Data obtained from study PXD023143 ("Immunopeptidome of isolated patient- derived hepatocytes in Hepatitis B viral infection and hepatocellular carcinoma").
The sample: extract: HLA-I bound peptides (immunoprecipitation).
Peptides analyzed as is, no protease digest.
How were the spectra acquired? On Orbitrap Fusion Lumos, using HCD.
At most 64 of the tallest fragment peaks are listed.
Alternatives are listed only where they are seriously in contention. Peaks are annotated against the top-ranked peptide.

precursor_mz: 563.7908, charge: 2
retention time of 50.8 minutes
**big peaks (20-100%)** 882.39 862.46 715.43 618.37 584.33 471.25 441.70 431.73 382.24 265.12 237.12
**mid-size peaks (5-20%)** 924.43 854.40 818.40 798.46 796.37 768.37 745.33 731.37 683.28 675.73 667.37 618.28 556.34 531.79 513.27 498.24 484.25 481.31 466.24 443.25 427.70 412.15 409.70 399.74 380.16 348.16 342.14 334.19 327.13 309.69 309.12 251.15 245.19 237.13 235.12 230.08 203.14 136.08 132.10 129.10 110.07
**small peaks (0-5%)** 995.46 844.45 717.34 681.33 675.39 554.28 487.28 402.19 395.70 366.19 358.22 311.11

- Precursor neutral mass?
  (m/z − 1.00728) × 2 = 1125.567 Da.

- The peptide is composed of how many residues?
  Number of residues: 9.

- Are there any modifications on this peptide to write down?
  Yes, it bears oxidation on M3.

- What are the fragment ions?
  m/z 132.10: y1
m/z 245.19: y2
m/z 382.24: y3
m/z 481.31: y4
m/z 618.37: y5
m/z 309.69: y5++
m/z 715.43: y6
m/z 358.22: y6++
m/z 862.46: y7
m/z 431.73: y7++
m/z 513.27: y8++
m/z 265.12: b2
m/z 412.15: b3
m/z 745.33: b6
m/z 882.39: b7
m/z 441.70: b7++
m/z 498.24: b8++
m/z 798.46: y7-CH4SO
m/z 399.74: y7-CH4SO++
m/z 348.16: b3-CH4SO
m/z 681.33: b6-CH4SO
m/z 818.40: b7-CH4SO
m/z 237.12: a2
m/z 717.34: a6
m/z 854.40: a7
m/z 531.79: p-CH4SO++
m/z 235.12: internal PH
m/z 237.13: internal HV
m/z 251.15: internal HI
m/z 311.11: internal YM[+15.9949]
m/z 334.19: internal PHV
m/z 471.25: internal PHVH
m/z 487.28: internal HVHI
m/z 584.33: internal PHVHI
m/z 110.07: Imm-H
m/z 136.08: Imm-Y

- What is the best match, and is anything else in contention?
  * TYM[+15.9949]PHVHIL (99%)
Likely interfering peptide: YRTDM[+15.9949]IQAL, 2+, precursor 563.78. Ions: y2 203.14, b5 683.28, b6 796.37, b7 924.43, b8 995.46